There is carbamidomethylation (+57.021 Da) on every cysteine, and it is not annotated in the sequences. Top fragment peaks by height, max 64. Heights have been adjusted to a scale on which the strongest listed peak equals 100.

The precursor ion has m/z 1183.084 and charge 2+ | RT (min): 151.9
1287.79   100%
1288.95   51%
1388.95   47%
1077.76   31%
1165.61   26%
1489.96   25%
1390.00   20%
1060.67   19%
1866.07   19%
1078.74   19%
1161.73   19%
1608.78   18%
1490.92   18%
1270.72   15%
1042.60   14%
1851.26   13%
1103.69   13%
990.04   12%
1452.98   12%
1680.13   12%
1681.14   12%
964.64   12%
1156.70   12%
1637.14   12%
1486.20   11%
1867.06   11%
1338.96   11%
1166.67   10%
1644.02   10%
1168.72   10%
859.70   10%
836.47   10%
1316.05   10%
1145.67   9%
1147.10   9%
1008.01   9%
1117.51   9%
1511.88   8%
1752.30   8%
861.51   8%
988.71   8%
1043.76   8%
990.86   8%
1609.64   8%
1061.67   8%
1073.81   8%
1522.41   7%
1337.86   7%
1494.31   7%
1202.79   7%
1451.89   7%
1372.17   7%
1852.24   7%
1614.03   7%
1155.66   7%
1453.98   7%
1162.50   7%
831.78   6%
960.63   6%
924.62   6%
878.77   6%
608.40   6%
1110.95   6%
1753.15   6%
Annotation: 608.40: y5, 836.47: y7 +EV, 964.64: y8 +Q, 1077.76: y9 +L, 1287.79: y11 +PI, 1388.95: y12 +T, 1489.96: y13 +T, 1637.14: y14 +F, 1866.07: y16 +ND, 1078.74: b10, 924.62: y16-H2O^2+, 859.70: b8-NH3, 960.63: b9-NH3, 1060.67: b10-H2O or y9-NH3, 1390.00: y12 M+1, 1490.92: y13 M+1, 1867.06: y16 M+1
Best candidate: DGTLLNDFTTPILQEVMENSK, 99%
Mods: none; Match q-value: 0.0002; Source protein: Phage head protein (NWMN_1019, A0A0H3K861); Organism: Staphylococcus aureus; Precursor neutral mass: 2364.153 Da; Residues the ladder does not order: D1-L5, N6-D7, P11-I12, E15-V16, M17-K21

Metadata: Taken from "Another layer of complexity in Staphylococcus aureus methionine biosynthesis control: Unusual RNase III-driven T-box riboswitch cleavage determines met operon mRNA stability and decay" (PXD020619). Sample from Staphylococcus aureus subsp. aureus str. Newman. The protease here was trypsin. Dissociation method: CID. MS2 resolution: low (0.5 m/z tolerance).